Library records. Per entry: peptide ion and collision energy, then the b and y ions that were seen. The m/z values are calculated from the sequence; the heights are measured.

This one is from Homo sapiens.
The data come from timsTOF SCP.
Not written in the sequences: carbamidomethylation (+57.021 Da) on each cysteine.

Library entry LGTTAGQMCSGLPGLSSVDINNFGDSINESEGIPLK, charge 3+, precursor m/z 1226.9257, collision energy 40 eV
357.250	999	y3
470.334	307	y4
527.355	802	y5
629.325	692	b7
656.398	487	y6
743.430	563	y7
760.366	897	b8
986.515	359	y9
1177.534	888	b12

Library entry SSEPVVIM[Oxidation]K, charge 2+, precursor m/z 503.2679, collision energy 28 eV
294.148	122	y2
401.167	234	b4
407.232	270	y3
500.235	191	b5
506.301	405	y4
599.304	117	b6
605.369	195	y5
702.422	999	y6
831.464	153	y7

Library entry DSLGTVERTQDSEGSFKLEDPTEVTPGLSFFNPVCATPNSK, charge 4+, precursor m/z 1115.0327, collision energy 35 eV
445.241	999	y4
487.242	519	y9^2
544.264	594	y10^2
544.273	734	b10^2
546.288	879	y5
617.798	715	y11^2
691.332	961	y12^2
777.356	373	y7
868.427	544	y16^2
1040.495	538	b19^2
1087.520	417	y10
1087.538	57	b10
1234.589	259	y11
1361.638	57	b25^2
1381.657	234	y12
1685.802	57	b31^2

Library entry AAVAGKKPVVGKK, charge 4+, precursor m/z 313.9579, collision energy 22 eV
332.229	589	y3
378.261	583	y7^2
431.298	999	y4
442.308	752	y8^2
470.819	741	y9^2
506.337	510	y10^2
530.366	610	y5
555.872	505	y11^2
627.419	458	y6
755.514	210	y7